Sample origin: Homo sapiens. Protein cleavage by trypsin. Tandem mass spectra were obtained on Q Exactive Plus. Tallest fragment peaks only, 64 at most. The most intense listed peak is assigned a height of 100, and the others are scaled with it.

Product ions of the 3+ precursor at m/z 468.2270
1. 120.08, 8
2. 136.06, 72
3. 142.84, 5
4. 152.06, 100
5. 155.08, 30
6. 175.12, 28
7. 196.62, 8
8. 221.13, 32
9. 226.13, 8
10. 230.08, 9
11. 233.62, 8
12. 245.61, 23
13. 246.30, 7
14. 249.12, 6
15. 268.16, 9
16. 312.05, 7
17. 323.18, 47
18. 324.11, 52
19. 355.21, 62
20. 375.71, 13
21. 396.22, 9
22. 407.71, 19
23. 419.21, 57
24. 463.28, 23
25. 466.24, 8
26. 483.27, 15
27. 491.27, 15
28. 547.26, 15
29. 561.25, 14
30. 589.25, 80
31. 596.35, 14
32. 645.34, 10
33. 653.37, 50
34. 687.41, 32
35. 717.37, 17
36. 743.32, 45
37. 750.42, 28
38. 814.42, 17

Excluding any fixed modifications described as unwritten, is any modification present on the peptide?
Yes, as follows: phosphorylation on S2 and oxidation on M11.

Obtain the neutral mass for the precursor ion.
1401.659 Da, found by subtracting 1.00728 from the m/z and multiplying the difference by 3.

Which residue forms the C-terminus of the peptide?
Arginine [R].

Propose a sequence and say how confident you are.
RS(+79.97)PPAPGLQPM(+15.99)R
Chance of being right: 99%

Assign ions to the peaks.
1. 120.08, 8 ?
2. 136.06, 72 ?
3. 142.84, 5 ?
4. 152.06, 100 ?
5. 155.08, 30 int(PG)
6. 175.12, 28 y1
7. 196.62, 8 ?
8. 221.13, 32 ?
9. 226.13, 8 b2-H3PO4
10. 230.08, 9 ?
11. 233.62, 8 ?
12. 245.61, 23 ?
13. 246.30, 7 ?
14. 249.12, 6 ?
15. 268.16, 9 int(PGL)
16. 312.05, 7 ?
17. 323.18, 47 b3-H3PO4
18. 324.11, 52 b2
19. 355.21, 62 y3-CH4SO
20. 375.71, 13 y7-CH4SO++
21. 396.22, 9 int(PGLQ)
22. 407.71, 19 y7++
23. 419.21, 57 y3
24. 463.28, 23 ?
25. 466.24, 8 ?
26. 483.27, 15 y4-CH4SO
27. 491.27, 15 b5-H3PO4
28. 547.26, 15 y4
29. 561.25, 14 a5
30. 589.25, 80 b5
31. 596.35, 14 y5-CH4SO
32. 645.34, 10 b7-H3PO4
33. 653.37, 50 y6-CH4SO
34. 687.41, 32 ?
35. 717.37, 17 y6
36. 743.32, 45 b7
37. 750.42, 28 y7-CH4SO
38. 814.42, 17 y7

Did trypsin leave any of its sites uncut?
The peptide has 1, after R1.